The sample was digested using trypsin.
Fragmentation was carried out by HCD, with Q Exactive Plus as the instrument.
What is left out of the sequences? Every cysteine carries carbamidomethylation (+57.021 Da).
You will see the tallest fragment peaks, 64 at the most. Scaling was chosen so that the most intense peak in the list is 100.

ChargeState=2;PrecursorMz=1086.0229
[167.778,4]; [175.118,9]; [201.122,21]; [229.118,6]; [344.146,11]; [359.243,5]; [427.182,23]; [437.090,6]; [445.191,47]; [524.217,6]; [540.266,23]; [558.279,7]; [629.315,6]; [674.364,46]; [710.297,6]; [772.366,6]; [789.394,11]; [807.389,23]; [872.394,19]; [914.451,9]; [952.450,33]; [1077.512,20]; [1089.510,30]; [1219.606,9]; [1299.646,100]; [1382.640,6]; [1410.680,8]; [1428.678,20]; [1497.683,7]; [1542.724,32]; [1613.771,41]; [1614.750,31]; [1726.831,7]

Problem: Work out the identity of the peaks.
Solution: 175.118: y1 +R, 359.243: y3 +AL, 674.364: y5 +WE, 789.394: y6 +D, 952.450: y7 +Y, 1089.510: y8 +H, 1299.646: y10 +PL, 1428.678: y11 +E, 1542.724: y12 +N, 1613.771: y13 +A, 807.389: y13^2, 1726.831: y14 +I, 914.451: y15^2 +T, 229.118: b2 +DL, 344.146: b3 +D, 445.191: b4 +T, 558.279: b5 +I, 629.315: b6 +A, 872.394: b8 +NE, 1219.606: b11 +PLH, 1382.640: b12 +Y, 1497.683: b13 +D, 772.366: y6-NH3, 1410.680: y11-H2O, 427.182: b4-H2O, 540.266: b5-H2O, 201.122: a2, 1077.512: precursor-NH3^2

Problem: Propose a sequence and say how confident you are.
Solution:
#1 DLDTIANEPLHYDWEALR, 0.99

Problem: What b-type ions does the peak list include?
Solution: b2, b3, b4, b5, b6, b8, b11, b12 and b13.